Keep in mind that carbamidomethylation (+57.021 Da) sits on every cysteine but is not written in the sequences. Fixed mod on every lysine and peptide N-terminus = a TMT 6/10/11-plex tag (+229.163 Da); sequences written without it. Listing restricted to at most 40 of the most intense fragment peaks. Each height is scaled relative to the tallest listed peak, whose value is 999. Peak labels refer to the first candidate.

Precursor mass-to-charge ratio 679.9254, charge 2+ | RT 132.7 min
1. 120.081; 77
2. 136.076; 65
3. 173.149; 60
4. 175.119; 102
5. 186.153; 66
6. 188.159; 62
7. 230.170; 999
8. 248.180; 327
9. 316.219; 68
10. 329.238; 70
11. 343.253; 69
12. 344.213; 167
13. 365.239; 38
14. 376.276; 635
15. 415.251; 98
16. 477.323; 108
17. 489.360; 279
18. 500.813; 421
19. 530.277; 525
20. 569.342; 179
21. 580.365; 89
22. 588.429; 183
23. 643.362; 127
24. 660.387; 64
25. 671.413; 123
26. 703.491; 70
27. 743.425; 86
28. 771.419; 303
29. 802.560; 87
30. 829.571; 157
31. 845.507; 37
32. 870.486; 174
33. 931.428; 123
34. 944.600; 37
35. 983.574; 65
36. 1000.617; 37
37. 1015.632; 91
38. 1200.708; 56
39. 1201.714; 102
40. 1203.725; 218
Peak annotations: [(376.276, "y1 +K"), (489.360, "y2 +L"), (588.429, "y3 +V"), (829.571, "y5 +LQ"), (944.600, "y6 +D"), (1015.632, "y7 +A"), (344.213, "b1 +N"), (415.251, "b2 +A"), (530.277, "b3 +D"), (643.362, "b4 +L"), (771.419, "b5 +Q"), (870.486, "b6 +V"), (983.574, "b7 +L"), (316.219, "a1"), (743.425, "a5"), (671.413, "precursor-NH3^2"), (230.170, "whole tag")]
Best candidate: NADLQVLK, 0.99
Modified residues: only the fixed ones; Calculated mass: 1357.8335 Da; Mass error: +2.0 ppm; Matched intensity: 62%; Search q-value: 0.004; Protein: Polymeric immunoglobulin receptor (PIGR, P01833); Species: Homo sapiens; Order not shown by the fragments: none

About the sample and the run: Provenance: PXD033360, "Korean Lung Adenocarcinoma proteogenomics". The sample was sourced from Homo sapiens. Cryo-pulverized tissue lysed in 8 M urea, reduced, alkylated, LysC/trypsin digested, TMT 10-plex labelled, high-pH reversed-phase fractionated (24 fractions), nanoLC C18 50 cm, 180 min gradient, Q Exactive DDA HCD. Sample conditions: material: lung tissue; clinical group: never-smoker lung adenocarcinoma without EGFR or ALK alteration; extract: tryptic peptides, high-pH reversed-phase fraction, global proteome; fraction: 23. Digestion: trypsin. The peptide ions were fragmented by HCD; the mass spectrometer was Q Exactive.